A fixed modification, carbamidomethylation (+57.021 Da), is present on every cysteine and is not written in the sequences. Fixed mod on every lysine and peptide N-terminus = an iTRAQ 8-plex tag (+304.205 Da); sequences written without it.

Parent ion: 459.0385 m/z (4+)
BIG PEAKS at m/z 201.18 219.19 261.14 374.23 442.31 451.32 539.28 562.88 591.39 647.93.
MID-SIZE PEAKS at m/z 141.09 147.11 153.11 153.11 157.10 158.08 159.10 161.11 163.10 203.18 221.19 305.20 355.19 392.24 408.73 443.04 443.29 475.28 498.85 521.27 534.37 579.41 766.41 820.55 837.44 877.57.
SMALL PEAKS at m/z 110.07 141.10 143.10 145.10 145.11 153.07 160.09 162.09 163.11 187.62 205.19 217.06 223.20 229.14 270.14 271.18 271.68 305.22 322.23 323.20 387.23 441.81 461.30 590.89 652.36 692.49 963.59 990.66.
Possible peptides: {"SM(ox)LGGAIKK": 0.99}
Molecular formula: C60[13C]21H145N20[15N]3O21S | Calculated mass: 1832.1322 Da | Precursor error: -4.0 ppm | Bonds covered: 8 of 8 | Observed mass: 1832.125 Da | Stretches of unproven order: none
Peak labels: 305.22 -> tag ion, 392.24 -> b1, 442.31 -> y2^2+, 443.04 -> precursor-CH4SO^4+, 443.29 -> precursor-CH4SO^4+ 13C, 451.32 -> y1, 475.28 -> b2-CH4SO, 498.85 -> y3^2+, 521.27 -> b2-H2O, 534.37 -> y4^2+, 539.28 -> b2, 562.88 -> y5^2+, 591.39 -> y6^2+, 647.93 -> y7^2+, 652.36 -> b3, 766.41 -> b5, 837.44 -> b6

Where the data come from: Organism: Phaeodactylum tricornutum. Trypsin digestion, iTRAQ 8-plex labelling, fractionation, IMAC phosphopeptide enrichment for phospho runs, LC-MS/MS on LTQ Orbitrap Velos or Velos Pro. Recorded for this sample: material: cells; fraction: fraction 1. Instrument | LTQ Orbitrap Velos.